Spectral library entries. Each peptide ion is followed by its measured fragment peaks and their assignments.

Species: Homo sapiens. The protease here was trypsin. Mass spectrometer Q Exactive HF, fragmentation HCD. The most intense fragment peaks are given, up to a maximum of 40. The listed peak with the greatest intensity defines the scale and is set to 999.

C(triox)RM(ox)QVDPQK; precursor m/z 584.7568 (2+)
mz 84.08 intens 418 [imm. K-NH3]
mz 101.07 intens 128 [imm. Q]
mz 110.07 intens 91
mz 129.10 intens 658 [y1-H2O+]
mz 130.09 intens 142 [y1-NH3+]
mz 147.11 intens 393 [y1+]
mz 173.13 intens 125
mz 175.12 intens 227
mz 226.12 intens 321
mz 226.15 intens 117
mz 240.13 intens 89
mz 244.17 intens 365
mz 257.16 intens 92 [y2-H2O+]
mz 258.15 intens 169 [y2-NH3+]
mz 275.17 intens 142 [y2+]
mz 294.18 intens 93
mz 301.19 intens 516
mz 337.19 intens 104
mz 372.22 intens 999 [y3+]
mz 439.24 intens 84
mz 457.25 intens 144
mz 487.25 intens 316 [y4+]
mz 509.26 intens 205 [y8++]
mz 518.27 intens 269
mz 520.27 intens 414
mz 532.77 intens 145
mz 567.31 intens 147
mz 575.29 intens 252
mz 575.77 intens 143
mz 576.26 intens 106
mz 582.30 intens 137
mz 646.30 intens 279
mz 654.27 intens 213 [a5+]
mz 682.26 intens 109 [b5+]
mz 683.32 intens 127
mz 733.29 intens 183 [b6-CH4SO+]
mz 797.29 intens 393 [b6+]
mz 861.41 intens 80 [y7+]
mz 918.45 intens 86
mz 1122.53 intens 130
Certainty: 90%